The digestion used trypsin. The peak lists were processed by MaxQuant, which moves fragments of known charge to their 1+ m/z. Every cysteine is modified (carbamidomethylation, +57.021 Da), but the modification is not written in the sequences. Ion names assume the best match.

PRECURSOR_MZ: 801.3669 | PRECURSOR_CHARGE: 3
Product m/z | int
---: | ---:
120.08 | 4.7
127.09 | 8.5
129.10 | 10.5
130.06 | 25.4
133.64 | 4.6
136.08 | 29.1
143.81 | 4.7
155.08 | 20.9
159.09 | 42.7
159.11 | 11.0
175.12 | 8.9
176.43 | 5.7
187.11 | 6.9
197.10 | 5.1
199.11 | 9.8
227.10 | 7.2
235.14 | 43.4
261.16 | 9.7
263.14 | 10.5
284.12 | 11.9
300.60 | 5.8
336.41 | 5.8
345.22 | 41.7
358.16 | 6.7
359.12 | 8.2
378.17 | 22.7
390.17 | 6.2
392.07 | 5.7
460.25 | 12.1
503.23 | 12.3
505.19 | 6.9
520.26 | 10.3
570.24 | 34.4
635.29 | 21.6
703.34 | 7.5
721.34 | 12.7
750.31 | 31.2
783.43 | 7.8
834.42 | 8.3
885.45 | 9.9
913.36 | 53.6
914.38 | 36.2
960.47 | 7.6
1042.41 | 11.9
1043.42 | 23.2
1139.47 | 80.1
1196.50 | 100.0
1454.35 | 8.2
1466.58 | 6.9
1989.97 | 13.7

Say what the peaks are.
y2+ +NK at 261.16, y4+ +QM at 520.26, y5+ +D at 635.29, y6+ +D at 750.31, y7+ +Y at 913.36, y8+ +E at 1042.41, y9+ +P at 1139.47, y9++ at 570.24, y10+ +G at 1196.50, b2+ +VY at 263.14, b3+ +D at 378.17, b6+ +LET at 721.34, b7+ +L at 834.42, y1-H2O+ at 129.10, y4-NH3+ at 503.23, b6-H2O+ at 703.34, a2+ at 235.14, internal-GP-CO at 127.09, internal-GP at 155.08, internal-SV-CO at 159.11, internal-SV at 187.11, internal-PE-CO at 199.11, internal-PE at 227.10, internal-GPE at 284.12, internal-DLE at 358.16, internal-DDQ at 359.12, internal-PEY at 390.17, immonium Y at 136.08, immonium W at 159.09

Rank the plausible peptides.
VYDLETLWSVGPEYDDQMNK [99%]